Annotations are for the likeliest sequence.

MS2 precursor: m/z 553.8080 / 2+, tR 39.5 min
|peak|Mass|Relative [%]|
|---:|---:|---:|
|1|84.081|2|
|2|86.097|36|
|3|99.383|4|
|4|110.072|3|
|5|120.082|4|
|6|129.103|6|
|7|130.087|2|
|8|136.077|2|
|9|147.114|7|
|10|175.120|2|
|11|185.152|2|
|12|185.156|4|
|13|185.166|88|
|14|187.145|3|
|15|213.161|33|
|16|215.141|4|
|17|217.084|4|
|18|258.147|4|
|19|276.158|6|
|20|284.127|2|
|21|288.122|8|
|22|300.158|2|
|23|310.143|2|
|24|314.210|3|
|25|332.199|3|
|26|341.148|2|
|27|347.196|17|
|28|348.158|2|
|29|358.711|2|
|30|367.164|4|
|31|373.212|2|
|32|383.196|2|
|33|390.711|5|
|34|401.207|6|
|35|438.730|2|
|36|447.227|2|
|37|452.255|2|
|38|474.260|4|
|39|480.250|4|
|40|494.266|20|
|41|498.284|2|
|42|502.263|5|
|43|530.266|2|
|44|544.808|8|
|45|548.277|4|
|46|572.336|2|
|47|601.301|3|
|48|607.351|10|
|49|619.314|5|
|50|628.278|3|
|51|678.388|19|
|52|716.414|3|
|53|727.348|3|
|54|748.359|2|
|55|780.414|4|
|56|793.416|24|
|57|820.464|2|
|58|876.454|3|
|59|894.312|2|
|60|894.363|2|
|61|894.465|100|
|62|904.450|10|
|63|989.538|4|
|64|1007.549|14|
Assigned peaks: immonium K-NH3 = 84.081; immonium L/I = 86.097; immonium F = 120.082; y1-H2O = 129.103; y1-NH3 = 130.087; y1 = 147.114; a2 = 185.166; LT-CO internal = 187.145; b2 = 213.161; LT internal = 215.141; TD internal = 217.084; y2-H2O = 258.147; y2 = 276.158; TDA internal = 288.122; DAL internal = 300.158; b3 = 314.210; ALF internal = 332.199; y3 = 347.196; FAE internal = 348.158; LTDA internal = 401.207; y8-H2O++ = 438.730; DALF internal = 447.227; y4 = 494.266; prec-H2O++ = 544.808; y5 = 607.351; y6 = 678.388; y7 = 793.416; y8-H2O = 876.454; y8 = 894.465; y9-H2O = 989.538; y9 = 1007.549
Match: VLTDALFAEK (firm, 99%)
Modifications: none | Chemical formula: C51H83N11O16 | Theoretical neutral mass: 1105.6019 Da | Mass error: -0.4 ppm | Protein match: GTP cyclohydrolase 1 (folE, A0A0T7ANB3) | Observed mass: 1105.601 Da | Order not fixed by the main ion series: none

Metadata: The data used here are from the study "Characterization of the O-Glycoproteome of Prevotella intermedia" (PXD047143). Taxonomy: Prevotella intermedia ATCC 25611 = DSM 20706. Peptides were generated by digestion with trypsin. The mass spectrometer used was Orbitrap Fusion Lumos, with HCD as the fragmentation method.